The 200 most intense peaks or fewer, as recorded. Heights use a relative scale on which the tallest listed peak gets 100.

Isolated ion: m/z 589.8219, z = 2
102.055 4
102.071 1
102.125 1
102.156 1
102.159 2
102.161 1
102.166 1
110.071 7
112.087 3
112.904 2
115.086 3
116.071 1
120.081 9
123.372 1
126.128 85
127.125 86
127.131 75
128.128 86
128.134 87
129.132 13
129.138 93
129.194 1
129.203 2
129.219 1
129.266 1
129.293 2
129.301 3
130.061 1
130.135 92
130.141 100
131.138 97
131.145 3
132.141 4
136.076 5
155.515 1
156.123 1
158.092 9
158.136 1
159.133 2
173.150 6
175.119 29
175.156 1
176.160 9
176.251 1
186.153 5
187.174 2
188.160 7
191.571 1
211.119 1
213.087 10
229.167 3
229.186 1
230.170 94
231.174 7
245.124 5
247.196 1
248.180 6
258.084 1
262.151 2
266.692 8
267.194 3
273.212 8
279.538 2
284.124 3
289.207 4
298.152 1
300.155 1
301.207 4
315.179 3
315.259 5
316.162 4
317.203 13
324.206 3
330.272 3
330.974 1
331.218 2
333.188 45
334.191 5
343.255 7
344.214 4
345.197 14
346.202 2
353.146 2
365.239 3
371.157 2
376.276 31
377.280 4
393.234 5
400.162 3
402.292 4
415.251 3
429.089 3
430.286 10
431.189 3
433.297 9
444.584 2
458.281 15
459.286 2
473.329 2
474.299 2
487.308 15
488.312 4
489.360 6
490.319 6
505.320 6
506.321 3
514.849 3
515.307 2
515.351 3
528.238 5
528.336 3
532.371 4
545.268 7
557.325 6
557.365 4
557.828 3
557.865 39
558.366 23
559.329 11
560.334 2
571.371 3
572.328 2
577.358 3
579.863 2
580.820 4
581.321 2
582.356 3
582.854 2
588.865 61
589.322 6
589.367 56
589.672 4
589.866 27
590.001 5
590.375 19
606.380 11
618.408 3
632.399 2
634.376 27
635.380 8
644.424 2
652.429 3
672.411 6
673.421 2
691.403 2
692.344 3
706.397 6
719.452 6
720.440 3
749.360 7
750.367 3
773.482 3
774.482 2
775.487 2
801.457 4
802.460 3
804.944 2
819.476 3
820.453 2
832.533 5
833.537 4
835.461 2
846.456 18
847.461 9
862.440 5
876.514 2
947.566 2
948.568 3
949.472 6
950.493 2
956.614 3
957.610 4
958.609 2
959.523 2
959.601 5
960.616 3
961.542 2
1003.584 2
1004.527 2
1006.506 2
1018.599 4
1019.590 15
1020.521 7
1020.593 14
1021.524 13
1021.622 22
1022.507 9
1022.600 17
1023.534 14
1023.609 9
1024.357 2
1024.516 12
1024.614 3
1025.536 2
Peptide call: [TMT6plex]-SLGFPDASR (almost certain)
Elemental formula: C49[13C]4H84N13[15N]O16; Monoisotopic mass: 1177.6294 Da; Explained intensity: 59%; Backbone bonds with an ion: 7 of 8; Measured neutral mass: 1177.629 Da
Peaks accounted for: y1 (175.119), y2 (262.151), y3 (333.188), y5 (545.268), y7 (749.360), y8 (862.440), b1 (317.203), b2 (430.286), b3 (487.308), b4 (634.376), b6 (846.456), b8 (1004.527), y1-NH3 (158.092), y2-NH3 (245.124), y3-H2O (315.179), y3-NH3 (316.162), y4-NH3 (431.189), y5-NH3 (528.238), a1 (289.207), a2 (402.292), a4 (606.380), prec-H2O++ (580.820), internal PDA (284.124), internal PDAS (371.157), immonium R-NH3 (112.087), immonium F (120.081), tag ion (230.170), reporter ion (126.128), reporter ion (127.125), reporter ion (127.131), reporter ion (128.128), reporter ion (128.134), reporter ion (129.132), reporter ion (129.138), reporter ion (130.135), reporter ion (130.141), reporter ion (131.138), reporter ion (131.145), reporter ion 13C (132.141), tag ion 13C (231.174), y3 13C (334.191), b3 13C (488.312), prec-H2O++ 13C (581.321), b4 13C (635.380), y7 13C (750.367), b6 13C (847.461)

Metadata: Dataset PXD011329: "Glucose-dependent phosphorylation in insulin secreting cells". Sample origin: Rattus norvegicus. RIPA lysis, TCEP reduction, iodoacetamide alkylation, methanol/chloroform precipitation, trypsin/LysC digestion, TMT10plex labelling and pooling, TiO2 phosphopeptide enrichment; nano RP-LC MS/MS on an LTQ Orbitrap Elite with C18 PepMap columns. Sample details: strain: INS-1E; material: cell lysate; medium: Krebs-Ringer bicarbonate HEPES buffer; multiplexed conditions: high glucose 16.7 mM and low glucose 2.5 mM at 5, 30 and 60 min. The protease used was trypsin. The measurements were made on LTQ Orbitrap Elite.